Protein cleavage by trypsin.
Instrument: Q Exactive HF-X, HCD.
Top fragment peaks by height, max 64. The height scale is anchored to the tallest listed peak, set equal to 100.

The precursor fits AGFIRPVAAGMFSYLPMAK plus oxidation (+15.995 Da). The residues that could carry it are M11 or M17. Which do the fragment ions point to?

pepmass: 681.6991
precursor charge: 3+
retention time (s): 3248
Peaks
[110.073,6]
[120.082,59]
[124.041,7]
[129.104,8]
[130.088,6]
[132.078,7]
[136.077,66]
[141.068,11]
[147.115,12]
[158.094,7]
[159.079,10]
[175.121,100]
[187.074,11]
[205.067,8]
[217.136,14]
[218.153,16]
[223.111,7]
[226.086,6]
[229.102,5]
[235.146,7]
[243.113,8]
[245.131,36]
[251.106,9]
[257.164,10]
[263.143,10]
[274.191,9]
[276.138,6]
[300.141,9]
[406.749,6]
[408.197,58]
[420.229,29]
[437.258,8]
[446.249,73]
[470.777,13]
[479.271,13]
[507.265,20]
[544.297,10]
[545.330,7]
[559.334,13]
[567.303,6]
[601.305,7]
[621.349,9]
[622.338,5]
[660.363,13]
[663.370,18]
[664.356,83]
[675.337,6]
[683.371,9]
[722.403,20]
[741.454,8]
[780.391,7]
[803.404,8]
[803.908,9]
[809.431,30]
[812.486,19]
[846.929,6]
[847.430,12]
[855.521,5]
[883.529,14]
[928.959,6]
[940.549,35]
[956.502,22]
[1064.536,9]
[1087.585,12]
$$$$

For y(4)+ at 446.249, y(7)+ at 809.431 and y(8)+ at 956.502, M11 gives a match and placement on M17 gives none. The location is M11: AGFIRPVAAGM[Oxidation]FSYLPMAK.

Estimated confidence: 0.99
Peak labels:
  120.082 imm. F
  129.104 y(1)-H2O+
  130.088 y(1)-NH3+
  136.077 imm. Y
  147.115 y(1)+
  205.067 internal GM[Oxidation]
  218.153 y(2)+
  223.111 internal SY-CO
  229.102 internal PM
  251.106 internal SY
  276.138 b(3)+
  300.141 internal PMA
  406.749 b(8)++
  446.249 y(4)+
  470.777 b(10)++
  544.297 b(11)++
  545.330 b(5)+
  559.334 y(5)+
  660.363 precursor-CH4SO+++
  722.403 y(6)+
  741.454 b(7)+
  809.431 y(7)+
  812.486 b(8)+
  883.529 b(9)+
  940.549 b(10)+
  956.502 y(8)+
  1087.585 b(11)+